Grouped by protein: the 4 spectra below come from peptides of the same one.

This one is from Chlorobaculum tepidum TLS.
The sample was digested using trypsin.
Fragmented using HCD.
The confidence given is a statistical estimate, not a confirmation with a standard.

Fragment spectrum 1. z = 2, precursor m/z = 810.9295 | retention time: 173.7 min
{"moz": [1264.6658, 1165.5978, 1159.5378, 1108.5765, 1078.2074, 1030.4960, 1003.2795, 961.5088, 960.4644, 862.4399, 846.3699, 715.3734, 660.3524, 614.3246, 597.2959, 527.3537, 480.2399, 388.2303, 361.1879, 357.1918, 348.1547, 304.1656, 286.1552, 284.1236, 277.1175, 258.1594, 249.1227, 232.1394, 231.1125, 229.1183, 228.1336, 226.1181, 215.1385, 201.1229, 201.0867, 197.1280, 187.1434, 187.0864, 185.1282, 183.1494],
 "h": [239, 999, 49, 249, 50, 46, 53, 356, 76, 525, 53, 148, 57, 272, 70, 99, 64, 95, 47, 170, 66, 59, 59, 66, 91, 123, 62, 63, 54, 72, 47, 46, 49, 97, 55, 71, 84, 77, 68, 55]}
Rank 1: GIWVGFVFTPEGVGR
Certainty: 99%
Ions assigned:
  1165.5978 y11
  862.4399 y8
  961.5088 y9
  614.3246 y6
  1108.5765 y10
  1264.6658 y12
  357.1918 b3
  715.3734 y7
  258.1594 internal WV-CO
  388.2303 y4
  597.2959 y6-NH3
  284.1236 internal PEG
  232.1394 y2
  249.1227 internal FT
  286.1552 internal WV
  304.1656 internal VGF
  660.3524 b6
  231.1125 internal FT-H2O

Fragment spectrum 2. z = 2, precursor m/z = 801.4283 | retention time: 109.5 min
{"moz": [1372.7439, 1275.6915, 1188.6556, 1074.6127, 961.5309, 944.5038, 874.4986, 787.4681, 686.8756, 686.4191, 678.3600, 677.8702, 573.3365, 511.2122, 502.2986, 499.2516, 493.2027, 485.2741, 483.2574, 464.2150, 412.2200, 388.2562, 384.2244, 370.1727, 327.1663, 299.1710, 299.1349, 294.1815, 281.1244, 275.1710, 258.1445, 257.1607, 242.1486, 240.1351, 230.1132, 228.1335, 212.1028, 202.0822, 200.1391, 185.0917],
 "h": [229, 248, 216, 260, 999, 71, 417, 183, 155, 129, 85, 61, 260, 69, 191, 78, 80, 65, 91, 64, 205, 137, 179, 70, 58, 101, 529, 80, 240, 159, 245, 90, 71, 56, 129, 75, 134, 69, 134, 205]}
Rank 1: SAAPSNLSSTLANLQK
Certainty: 99%
Ions assigned:
  961.5309 y9
  299.1349 internal PSN
  874.4986 y8
  1074.6127 y10
  573.3365 y5
  1275.6915 y12
  258.1445 y2-NH3
  281.1244 internal PSN-H2O
  1372.7439 y13
  1188.6556 y11
  412.2200 internal PSNL
  185.0917 internal PS
  502.2986 y4
  787.4681 y7
  275.1710 y2
  686.8756 y13++
  388.2562 y3
  200.1391 internal NL-CO
  212.1028 b3-H2O
  230.1132 b3
  686.4191 y6
  299.1710 a4
  257.1607 y2-H2O
  678.3600 y13-NH3++
  499.2516 internal PSNLS
  228.1335 internal NL
  242.1486 internal LQ
  944.5038 y9-NH3
  370.1727 internal APSN
  511.2122 b6-NH3
  202.0822 internal SN
  485.2741 y4-NH3
  677.8702 y13-H2O++
  327.1663 b4
  240.1351 internal AAP

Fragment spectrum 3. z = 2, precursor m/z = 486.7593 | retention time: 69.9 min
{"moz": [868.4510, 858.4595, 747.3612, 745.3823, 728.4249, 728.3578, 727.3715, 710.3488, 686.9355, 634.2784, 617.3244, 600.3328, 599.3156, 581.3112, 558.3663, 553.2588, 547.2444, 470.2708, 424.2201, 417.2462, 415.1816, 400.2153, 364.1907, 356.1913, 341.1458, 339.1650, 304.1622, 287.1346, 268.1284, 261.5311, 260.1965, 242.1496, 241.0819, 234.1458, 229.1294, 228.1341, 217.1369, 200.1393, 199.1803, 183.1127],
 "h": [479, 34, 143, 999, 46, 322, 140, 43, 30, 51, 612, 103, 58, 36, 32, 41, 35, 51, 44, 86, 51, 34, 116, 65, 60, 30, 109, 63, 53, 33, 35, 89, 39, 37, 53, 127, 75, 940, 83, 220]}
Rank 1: NLQEALER
Certainty: 99%
Ions assigned:
  745.3823 y6
  200.1393 a2
  617.3244 y5
  728.3578 y6-NH3
  727.3715 y6-H2O
  228.1341 b2
  364.1907 y6-H2O++
  304.1622 y2
  242.1496 internal LQ
  417.2462 y3
  356.1913 b3
  287.1346 y2-NH3
  599.3156 y5-H2O
  470.2708 y4-H2O
  400.2153 y3-NH3
  858.4595 y7
  339.1650 b3-NH3

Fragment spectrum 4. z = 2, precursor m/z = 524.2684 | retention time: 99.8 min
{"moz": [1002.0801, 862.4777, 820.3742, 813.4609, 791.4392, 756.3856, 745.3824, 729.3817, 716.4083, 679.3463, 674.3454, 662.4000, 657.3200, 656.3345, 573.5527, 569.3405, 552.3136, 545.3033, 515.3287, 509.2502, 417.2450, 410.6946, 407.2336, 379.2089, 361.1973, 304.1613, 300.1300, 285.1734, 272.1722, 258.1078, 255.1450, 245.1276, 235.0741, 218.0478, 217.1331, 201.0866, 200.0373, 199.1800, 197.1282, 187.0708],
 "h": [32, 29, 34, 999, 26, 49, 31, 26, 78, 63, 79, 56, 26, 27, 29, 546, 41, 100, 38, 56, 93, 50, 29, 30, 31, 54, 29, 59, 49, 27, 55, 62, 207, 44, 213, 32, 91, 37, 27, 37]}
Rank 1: SM[+15.9949]PFPSLPR
Certainty: 99%
Ions assigned:
  813.4609 y7
  569.3405 y5
  217.1331 internal PF-CO
  235.0741 b2
  716.4083 y6
  245.1276 internal PF
  285.1734 y5++
  255.1450 y2-NH3
  272.1722 y2
  552.3136 y5-NH3
  407.2336 y7++
Probable second peptide in the scan: QLHFPDSAEQLER (3+), giving y2 304.1613, b3 379.2089, y3 417.2450, y4 545.3033, y5 674.3454, y6 745.3824

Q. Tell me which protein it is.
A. TonB C-terminal domain-containing protein (CT0635, Q8KEQ1).

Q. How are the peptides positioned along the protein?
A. NLQEALER (179-186), SAAPSNLSSTLANLQK (201-216), SMPFPSLPR (314-322), GIWVGFVFTPEGVGR (328-342).

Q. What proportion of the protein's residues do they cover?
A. The protein has 342 residues and they cover 48 of them (14%).